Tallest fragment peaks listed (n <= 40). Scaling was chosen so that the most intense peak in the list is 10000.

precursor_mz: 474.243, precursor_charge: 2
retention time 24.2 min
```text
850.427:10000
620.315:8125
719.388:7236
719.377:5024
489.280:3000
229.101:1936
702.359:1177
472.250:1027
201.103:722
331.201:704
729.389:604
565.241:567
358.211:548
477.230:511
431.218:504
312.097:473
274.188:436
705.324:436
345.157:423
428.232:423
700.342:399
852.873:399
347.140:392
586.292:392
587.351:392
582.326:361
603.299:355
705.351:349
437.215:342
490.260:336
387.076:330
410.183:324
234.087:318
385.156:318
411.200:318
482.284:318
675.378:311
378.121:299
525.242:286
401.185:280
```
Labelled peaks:
a2	201.10
b2	229.10
y2	274.19
internal VMN	345.16
internal MNT	347.14
y3-NH3	358.21
y4-NH3	472.25
y4	489.28
y5-NH3	603.30
y5	620.32
y6-NH3	702.36
y6	719.39
y7	850.43
Sequences that fit:
- PMVMNTVR (confidence 0.99)
Theoretical neutral mass: 946.4728 Da; Share of listed intensity explained: 70%; Bond coverage: 5 of 7; Source protein: Chaperone protein ClpB (clpB, Q9A9T4); Residues: 737-744; Protein's organism: Caulobacter vibrioides

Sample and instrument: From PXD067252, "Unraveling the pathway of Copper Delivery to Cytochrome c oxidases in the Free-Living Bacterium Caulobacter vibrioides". Sampled organism(s): Caulobacter vibrioides NA1000. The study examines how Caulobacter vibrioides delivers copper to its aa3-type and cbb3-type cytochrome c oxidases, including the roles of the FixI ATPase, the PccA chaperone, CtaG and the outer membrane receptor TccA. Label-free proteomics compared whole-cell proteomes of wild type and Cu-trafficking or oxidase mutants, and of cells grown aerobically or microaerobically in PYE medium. Sample conditions: strain: NA1000; material: whole cells. Protease for the digest: trypsin. Instrument | timsTOF Pro.